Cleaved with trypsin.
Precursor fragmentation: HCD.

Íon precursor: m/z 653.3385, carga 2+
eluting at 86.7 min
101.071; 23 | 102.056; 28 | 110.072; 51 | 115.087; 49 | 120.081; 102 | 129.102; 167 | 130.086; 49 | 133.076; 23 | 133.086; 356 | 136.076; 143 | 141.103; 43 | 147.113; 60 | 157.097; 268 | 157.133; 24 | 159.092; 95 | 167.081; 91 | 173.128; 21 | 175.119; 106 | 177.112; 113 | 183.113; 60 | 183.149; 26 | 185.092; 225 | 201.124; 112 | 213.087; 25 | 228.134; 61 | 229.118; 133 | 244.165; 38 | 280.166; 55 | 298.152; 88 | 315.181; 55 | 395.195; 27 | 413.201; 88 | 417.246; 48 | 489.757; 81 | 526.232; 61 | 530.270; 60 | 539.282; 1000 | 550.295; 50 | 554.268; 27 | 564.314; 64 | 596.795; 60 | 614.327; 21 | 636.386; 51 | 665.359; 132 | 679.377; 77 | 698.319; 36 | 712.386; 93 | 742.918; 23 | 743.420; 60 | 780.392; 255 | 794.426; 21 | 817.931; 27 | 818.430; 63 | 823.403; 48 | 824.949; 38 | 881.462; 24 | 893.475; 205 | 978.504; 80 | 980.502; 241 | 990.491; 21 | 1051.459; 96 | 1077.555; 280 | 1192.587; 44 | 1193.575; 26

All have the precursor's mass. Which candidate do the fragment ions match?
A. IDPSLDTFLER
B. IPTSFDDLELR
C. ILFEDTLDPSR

A, namely IDPSLDTFLER. Compare the matched b and y ions: 13 for A, 4 for B and 3 for C.

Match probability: 0.99
Interpreted peaks: 175.119 y1 | 417.246 y3 | 564.314 y4 | 665.359 y5 | 780.392 y6 | 893.475 y7 | 980.502 y8 | 1077.555 y9 | 539.282 y9++ | 1192.587 y10 | 596.795 y10++ | 229.118 b2 | 413.201 b4 | 530.270 y9-H2O++ | 395.195 b4-H2O | 201.124 a2 | 157.097 int PS-CO | 167.081 int PS-H2O | 185.092 int PS | 213.087 int DP | 102.056 immonium E | 120.081 immonium F